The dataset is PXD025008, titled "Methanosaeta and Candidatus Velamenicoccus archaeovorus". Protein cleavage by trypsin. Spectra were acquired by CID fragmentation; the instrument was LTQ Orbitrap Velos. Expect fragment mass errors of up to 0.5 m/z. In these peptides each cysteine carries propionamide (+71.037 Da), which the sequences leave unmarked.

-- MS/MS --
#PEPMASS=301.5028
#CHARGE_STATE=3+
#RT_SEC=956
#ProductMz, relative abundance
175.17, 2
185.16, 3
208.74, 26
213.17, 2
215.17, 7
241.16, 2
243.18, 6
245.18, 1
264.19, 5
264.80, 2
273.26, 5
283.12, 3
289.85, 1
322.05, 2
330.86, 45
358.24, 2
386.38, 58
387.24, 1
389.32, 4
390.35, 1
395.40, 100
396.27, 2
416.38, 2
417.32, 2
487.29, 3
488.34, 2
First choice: LEDELKR 99%
PTMs: none | Formula: C38H67N11O14 | Monoisotopic mass: 901.4869 Da | Precursor error: -0.4 ppm | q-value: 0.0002 | Neutral mass: 901.487 Da | Order not fixed by the main ion series: L5-R7
Peak labels:
208.74 → y3++
215.17 → a2
243.18 → b2
273.26 → y4++
330.86 → y5++
358.24 → b3
386.38 → y6-H2O++
395.40 → y6++
487.29 → b4